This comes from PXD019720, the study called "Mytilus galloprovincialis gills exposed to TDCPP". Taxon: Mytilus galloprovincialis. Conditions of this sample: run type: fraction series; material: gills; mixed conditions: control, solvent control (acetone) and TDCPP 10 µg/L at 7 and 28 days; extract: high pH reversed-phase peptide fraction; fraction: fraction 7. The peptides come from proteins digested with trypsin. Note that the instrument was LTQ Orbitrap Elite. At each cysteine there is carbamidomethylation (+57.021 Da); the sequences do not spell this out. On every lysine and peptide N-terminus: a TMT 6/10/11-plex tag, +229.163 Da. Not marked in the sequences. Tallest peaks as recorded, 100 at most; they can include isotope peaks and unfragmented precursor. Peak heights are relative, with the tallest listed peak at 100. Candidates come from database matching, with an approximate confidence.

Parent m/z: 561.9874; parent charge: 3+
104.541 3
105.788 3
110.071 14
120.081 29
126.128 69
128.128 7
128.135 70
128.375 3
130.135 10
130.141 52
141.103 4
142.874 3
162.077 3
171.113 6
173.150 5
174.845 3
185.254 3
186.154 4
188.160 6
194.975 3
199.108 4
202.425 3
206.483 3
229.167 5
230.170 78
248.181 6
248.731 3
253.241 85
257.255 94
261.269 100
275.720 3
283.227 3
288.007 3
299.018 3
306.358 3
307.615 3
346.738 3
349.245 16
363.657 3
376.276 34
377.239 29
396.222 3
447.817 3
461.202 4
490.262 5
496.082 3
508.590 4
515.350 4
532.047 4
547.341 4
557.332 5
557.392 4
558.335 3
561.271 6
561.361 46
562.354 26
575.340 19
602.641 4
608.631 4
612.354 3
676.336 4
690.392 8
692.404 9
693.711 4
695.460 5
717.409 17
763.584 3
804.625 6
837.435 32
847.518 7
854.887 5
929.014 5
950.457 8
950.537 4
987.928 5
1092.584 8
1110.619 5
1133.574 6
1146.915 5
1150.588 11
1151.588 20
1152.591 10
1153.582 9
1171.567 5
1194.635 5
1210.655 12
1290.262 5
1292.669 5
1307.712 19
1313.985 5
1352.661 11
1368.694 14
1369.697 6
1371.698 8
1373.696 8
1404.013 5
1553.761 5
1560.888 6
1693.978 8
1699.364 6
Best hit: FPTFDLSDRK - 0.99
Modified residues: only the fixed ones; Calculated monoisotopic mass: 1682.9398 Da; Error: +0.4 ppm; Intensity explained: 42%; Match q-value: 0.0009; Neutral mass: 1682.940 Da
Annotated peaks:
- y1, 376.28
- y5, 847.52
- y8, 1210.66
- y9, 1307.71
- b1, 377.24
- b3, 575.34
- b5, 837.44
- y2-NH3, 515.35
- y4-NH3, 717.41
- y7-NH3, 1092.58
- b3-H2O, 557.33
- a1, 349.25
- a3, 547.34
- internal PTFD, 461.20
- imm(F), 120.08
- cleaved tag, 230.17
- reporter ion, 126.13
- reporter ion, 128.13
- reporter ion, 128.14
- reporter ion, 130.14
- reporter ion, 130.14
- b3-H2O isotope, 558.34